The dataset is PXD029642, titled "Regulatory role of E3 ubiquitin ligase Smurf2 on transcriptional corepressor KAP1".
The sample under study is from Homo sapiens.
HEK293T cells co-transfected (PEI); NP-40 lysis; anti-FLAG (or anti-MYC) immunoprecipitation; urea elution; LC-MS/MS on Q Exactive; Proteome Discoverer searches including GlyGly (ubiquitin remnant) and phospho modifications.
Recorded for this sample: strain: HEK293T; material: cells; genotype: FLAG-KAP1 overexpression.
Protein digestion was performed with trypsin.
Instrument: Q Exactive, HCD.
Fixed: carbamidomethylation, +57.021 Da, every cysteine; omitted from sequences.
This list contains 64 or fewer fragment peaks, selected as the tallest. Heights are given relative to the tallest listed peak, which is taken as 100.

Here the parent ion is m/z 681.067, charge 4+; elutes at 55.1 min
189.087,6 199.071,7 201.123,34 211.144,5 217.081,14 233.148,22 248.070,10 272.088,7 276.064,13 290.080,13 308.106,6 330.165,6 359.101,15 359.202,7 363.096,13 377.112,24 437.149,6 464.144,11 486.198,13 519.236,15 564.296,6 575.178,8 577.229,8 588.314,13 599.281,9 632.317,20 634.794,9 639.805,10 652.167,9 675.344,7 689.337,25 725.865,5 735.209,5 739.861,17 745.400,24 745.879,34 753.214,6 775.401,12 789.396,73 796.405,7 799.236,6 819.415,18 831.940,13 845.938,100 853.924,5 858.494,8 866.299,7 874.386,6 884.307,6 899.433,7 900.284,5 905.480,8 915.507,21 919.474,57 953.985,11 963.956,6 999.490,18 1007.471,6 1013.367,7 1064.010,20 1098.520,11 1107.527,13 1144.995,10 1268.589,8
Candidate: TVYCNVHKHEPLVLFCESCDTL (confidence 0.99)
Mods: only the fixed ones
Calculated monoisotopic mass: 2720.2397 Da
Matched intensity: 61%
Backbone bonds with an ion: 11 of 21
Organism: Homo sapiens
Observed mass: 2720.239 Da
Order not shown by the fragments: T1-V2, Y3-H7, K8-E10, P11-L12, C19-D20, T21-L22
Annotation: 189.09: internal ES-CO, 199.07: internal ES-H2O, 201.12: b2, 211.14: internal PL, 217.08: internal ES, 233.15: y2, 248.07: internal SC, 276.06: internal CD, 290.08: internal CE, 308.11: internal FC, 330.17: y3-H2O, 359.10: internal CES-H2O, 363.10: internal SCD, 377.11: internal CES, 437.15: internal FCE, 464.14: internal SCDT, 564.30: b14^3+, 577.23: y5-H2O, 634.79: b10^2+, 739.86: b12^2+, 789.40: b13^2+, 845.94: b14^2+, 866.30: y7-H2O, 874.39: b7, 884.31: y7, 919.47: b15^2+, 999.49: b16^2+, 1013.37: y8-H2O, 1064.01: b17^2+, 1098.52: b18-H2O^2+, 1107.53: b18^2+, 1268.59: b10